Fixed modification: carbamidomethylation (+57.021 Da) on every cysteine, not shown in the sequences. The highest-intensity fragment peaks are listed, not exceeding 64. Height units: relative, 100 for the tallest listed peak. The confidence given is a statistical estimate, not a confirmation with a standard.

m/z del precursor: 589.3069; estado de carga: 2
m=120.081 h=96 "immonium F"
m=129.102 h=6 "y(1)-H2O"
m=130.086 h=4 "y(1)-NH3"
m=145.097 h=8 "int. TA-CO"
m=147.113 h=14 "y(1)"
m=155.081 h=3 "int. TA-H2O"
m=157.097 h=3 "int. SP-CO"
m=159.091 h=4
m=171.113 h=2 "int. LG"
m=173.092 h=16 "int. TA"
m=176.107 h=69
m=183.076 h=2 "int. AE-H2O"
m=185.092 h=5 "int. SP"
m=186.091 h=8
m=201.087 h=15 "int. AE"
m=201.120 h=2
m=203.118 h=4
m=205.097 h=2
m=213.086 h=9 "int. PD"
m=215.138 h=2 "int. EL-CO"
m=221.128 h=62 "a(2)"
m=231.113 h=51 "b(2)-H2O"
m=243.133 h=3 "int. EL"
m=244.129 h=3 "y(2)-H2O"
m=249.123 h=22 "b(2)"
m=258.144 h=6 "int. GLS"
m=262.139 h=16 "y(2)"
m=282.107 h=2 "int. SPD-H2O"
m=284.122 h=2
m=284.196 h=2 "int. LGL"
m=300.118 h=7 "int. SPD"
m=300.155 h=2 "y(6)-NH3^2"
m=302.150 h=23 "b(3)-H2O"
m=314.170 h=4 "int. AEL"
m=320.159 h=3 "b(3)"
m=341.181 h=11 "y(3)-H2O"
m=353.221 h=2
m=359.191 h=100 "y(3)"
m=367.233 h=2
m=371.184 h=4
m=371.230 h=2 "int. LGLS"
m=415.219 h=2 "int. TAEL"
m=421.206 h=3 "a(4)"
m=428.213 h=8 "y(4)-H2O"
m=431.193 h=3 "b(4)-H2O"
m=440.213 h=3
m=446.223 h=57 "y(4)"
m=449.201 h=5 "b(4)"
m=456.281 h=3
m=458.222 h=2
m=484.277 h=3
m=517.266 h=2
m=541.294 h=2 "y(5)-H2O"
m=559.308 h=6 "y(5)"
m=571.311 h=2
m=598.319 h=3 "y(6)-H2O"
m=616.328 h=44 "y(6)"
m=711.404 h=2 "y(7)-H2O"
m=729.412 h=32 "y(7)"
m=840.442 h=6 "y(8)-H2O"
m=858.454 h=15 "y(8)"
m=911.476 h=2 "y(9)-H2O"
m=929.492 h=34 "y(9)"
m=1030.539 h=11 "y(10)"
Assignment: FTAELGLSPDK
Reliability: secure
Formula: C53H84N12O18
Error: -2.9 ppm
Cleavages seen: 10 of 10
Precursor neutral mass: 1176.599 Da
Order taken from the database: none

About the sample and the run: Sample conditions: run type: standard. The spectra were recorded with HCD fragmentation. Sample: chemically synthesised peptides.